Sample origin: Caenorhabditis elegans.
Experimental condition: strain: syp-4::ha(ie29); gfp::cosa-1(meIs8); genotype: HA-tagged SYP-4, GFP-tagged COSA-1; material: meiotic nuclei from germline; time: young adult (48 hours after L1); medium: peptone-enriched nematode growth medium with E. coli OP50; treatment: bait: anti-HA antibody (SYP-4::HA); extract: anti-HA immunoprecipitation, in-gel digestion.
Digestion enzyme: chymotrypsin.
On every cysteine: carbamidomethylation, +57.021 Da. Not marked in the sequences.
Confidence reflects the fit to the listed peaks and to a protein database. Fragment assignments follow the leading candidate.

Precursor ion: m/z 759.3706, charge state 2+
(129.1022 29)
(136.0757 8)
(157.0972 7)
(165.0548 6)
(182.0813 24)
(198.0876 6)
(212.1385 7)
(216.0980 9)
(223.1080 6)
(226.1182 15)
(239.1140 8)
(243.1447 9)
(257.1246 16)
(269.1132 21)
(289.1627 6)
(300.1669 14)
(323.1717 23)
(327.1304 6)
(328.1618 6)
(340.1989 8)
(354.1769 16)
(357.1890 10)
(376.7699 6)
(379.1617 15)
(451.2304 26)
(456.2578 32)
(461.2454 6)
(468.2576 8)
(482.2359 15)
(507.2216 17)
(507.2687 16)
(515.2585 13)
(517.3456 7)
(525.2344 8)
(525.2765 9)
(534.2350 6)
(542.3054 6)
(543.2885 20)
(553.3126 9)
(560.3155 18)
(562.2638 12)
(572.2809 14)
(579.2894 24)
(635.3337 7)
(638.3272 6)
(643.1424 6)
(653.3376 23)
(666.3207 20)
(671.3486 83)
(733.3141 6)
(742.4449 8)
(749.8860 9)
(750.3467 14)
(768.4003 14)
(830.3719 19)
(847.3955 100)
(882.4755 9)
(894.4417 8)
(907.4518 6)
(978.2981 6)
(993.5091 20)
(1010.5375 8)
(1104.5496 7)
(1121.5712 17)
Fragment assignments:
a2 129.1022
immonium Y 136.0757
b2 157.0972
y1 182.0813
internal SQ-H2O 198.0876
internal SQ 216.0980
internal QP 226.1182
internal GGK 243.1447
internal QQ 257.1246
y2 269.1132
a5 300.1669
internal QPP 323.1717
b5 328.1618
internal PQQ 354.1769
y3-H2O 379.1617
internal QPPQ 451.2304
b6 456.2578
internal PQQQ 482.2359
y4-H2O 507.2216
y4 525.2344
b7-H2O 525.2765
b7 543.2885
internal PPQQQ 579.2894
b8-H2O 653.3376
internal PPQQQS 666.3207
b8 671.3486
y6-NH3 733.3141
y6 750.3467
b9 768.4003
y7-NH3 830.3719
y7 847.3955
b11 993.5091
b12-NH3 1104.5496
b12 1121.5712
Best match: VGGGGKSQPPQQQSY, confident, 99%
Modifications: none
Formula: C64H100N20O23
Error: -0.2 ppm
Intensity explained: 74%
Bonds covered: 10 of 14
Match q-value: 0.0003
Protein: Ras GTPase-activating protein-binding protein gtbp-1 (gtbp-1, Q21351)
Location: 255-269
Precursor neutral mass: 1516.727 Da
Stretches of unproven order: V1-G2, P10-Q11